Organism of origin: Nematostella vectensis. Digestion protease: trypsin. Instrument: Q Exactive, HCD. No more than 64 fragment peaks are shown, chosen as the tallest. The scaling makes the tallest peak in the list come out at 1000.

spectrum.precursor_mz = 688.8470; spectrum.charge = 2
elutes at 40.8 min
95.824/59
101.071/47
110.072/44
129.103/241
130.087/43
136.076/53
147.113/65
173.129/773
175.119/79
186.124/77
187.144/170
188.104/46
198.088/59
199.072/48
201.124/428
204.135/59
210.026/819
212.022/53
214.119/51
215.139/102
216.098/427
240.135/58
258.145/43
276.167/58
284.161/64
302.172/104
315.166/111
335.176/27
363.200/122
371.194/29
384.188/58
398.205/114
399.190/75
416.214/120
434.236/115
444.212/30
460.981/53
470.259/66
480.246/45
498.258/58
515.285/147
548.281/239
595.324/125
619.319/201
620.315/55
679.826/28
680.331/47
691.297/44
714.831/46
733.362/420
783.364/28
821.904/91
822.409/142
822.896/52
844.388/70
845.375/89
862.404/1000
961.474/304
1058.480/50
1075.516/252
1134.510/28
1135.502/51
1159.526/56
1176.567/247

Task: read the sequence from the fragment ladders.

The neutral mass of the precursor (m/z 688.8470, 2+) is 1375.679 Da.

y series read C-terminus first; origin at water plus a proton (19.018):
y1 175.119: +156.101 = R
y2 276.167: +101.048 = T
y3 363.200: +87.033 = S
y4 434.236: +71.036 = A
y5 548.281: +114.045 = N
y6 619.319: +71.038 = A
y7 733.362: +114.043 = N
y8 862.404: +129.042 = E
y9 961.474: +99.070 = V
y10 1075.516: +114.042 = N
y11 1176.567: +101.051 = T
What remains between the final y ion and the whole peptide (MH+)? 200.12 = a gap that could be L/I + S, or T + V

b-ion series, N-terminus onward, starting at 1.007 (a proton):
b2 201.124: +200.117 = a gap that could be L/I + S, or T + V
b3 302.172: +101.048 = T
b4 416.214: +114.042 = N
b5 515.285: +99.071 = V

These singly charged ions give only part of the sequence: [gap 200.117]TNVENANASTR.

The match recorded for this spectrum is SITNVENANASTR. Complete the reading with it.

SI accounts for the 200.117 gap (calc. 200.116).
Total: 1375.669 Da calculated, 1375.679 Da from the precursor.

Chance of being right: 0.99
What each peak is: 862.40 [y8]; 173.13 [a2]; 201.12 [b2]; 216.10 [internal TN]; 733.36 [y7]; 961.47 [y9]; 1075.52 [y10]; 1176.57 [y11]; 548.28 [y5]; 619.32 [y6]; 187.14 [internal IT-CO]; 515.29 [b5]; 363.20 [y3]; 416.21 [b4]; 434.24 [y4]; 398.21 [b4-H2O]; 315.17 [internal TNV]; 302.17 [b3]; 215.14 [internal IT]; 845.38 [y8-NH3]; 175.12 [y1]; 186.12 [internal NV-CO]; 399.19 [b4-NH3]; 844.39 [y8-H2O]; 284.16 [b3-H2O]; 198.09 [internal TN-H2O]; 498.26 [b5-NH3]; 276.17 [y2]; 214.12 [internal NV]; 680.33 [p-NH3 2+]; 188.10 [internal TN-CO]; 444.21 [internal TNVE]